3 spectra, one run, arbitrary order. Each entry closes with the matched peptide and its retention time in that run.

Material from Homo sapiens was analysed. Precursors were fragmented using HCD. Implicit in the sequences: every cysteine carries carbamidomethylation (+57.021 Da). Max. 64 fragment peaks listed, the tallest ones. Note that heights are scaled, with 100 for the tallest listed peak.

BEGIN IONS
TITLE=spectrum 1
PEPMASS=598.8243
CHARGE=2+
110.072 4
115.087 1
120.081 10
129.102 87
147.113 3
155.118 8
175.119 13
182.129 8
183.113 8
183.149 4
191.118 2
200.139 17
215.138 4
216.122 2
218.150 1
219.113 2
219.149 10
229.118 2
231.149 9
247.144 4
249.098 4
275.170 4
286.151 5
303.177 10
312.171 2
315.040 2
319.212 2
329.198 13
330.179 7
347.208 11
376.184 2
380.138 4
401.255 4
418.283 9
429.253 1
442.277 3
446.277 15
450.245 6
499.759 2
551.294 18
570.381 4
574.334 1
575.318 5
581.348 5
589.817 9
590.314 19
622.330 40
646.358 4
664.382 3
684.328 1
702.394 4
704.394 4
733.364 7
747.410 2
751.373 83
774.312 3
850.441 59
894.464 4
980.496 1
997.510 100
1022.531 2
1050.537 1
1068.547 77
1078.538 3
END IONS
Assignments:
120.08 → immonium F
175.12 → y1
182.13 → b2-H2O
183.11 → b2-NH3
191.12 → internal AF-CO
200.14 → b2
219.11 → internal AF
219.15 → internal FV-CO
229.12 → internal VE
247.14 → internal FV
286.15 → y2-NH3
303.18 → y2
319.21 → a3
329.20 → b3-H2O
330.18 → b3-NH3
347.21 → b3
376.18 → internal FVE
418.28 → a4
429.25 → b4-NH3
446.28 → b4
450.25 → y3
551.29 → y4
575.32 → b5
589.82 → p-H2O^2
590.31 → p-NH3^2
622.33 → y5
646.36 → b6
733.36 → y6-H2O
747.41 → b7
751.37 → y6
850.44 → y7
894.46 → b8
997.51 → y8
1022.53 → b9
1050.54 → y9-H2O
1068.55 → y9
Ranked matches: {"KAFVEATFQR": "high, 99%"}
Recorded at 37.9 min

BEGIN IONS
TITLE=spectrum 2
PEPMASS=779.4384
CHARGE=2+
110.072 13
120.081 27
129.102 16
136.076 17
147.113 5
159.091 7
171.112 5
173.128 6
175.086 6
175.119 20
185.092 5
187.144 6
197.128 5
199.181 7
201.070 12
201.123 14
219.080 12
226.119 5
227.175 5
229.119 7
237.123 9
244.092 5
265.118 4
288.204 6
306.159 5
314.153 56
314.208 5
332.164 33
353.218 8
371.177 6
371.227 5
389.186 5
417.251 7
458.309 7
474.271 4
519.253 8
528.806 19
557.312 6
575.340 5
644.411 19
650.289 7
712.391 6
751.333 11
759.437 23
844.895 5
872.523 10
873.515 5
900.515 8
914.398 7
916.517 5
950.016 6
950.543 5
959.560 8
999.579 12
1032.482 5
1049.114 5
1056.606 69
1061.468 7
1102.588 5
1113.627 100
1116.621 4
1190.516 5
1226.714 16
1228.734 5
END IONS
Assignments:
171.11 → internal LG
173.13 → internal SL-CO
175.12 → y1
185.09 → internal PS
199.18 → internal LL-CO
201.07 → b2-H2O
201.12 → internal SL
219.08 → b2
227.18 → internal LL
229.12 → internal ID
288.20 → y2
314.15 → b3-H2O
314.21 → internal SLL
332.16 → b3
371.23 → internal SLLG
458.31 → y4
528.81 → y10^2
557.31 → y11^2
644.41 → y6
759.44 → y7
872.52 → y8
959.56 → y9
1056.61 → y10
1113.63 → y11
1226.71 → y12
Ranked matches: {"MSLLGPSIDSVAVLR": "high, 99%"}
Recorded at 61.2 min

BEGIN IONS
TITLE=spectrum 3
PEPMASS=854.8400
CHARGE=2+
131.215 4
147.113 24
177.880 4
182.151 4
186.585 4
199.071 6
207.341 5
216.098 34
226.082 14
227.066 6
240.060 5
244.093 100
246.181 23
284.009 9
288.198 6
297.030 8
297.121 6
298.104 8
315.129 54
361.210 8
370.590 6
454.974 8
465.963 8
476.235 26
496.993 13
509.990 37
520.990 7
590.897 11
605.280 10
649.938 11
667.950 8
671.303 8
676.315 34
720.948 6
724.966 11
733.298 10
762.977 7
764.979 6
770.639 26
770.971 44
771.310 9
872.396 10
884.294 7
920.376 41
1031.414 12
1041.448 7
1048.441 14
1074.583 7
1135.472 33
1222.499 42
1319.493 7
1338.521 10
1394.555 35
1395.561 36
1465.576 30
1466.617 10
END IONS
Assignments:
147.11 → y1
216.10 → a2
226.08 → b2-H2O
227.07 → b2-NH3
244.09 → b2
246.18 → y2
297.12 → b3-H2O
298.10 → b3-NH3
315.13 → b3
361.21 → y3
476.24 → y4
605.28 → y5
676.32 → y6
733.30 → y14^2
920.38 → y8
1031.41 → y9-NH3
1048.44 → y9
1135.47 → y10
1222.50 → y11
1394.56 → y13
1395.56 → y13 13C
1465.58 → y14
Ranked matches: {"NEAGDSSQDEAEDDVK": "high, 99%"}
Recorded at 28.5 min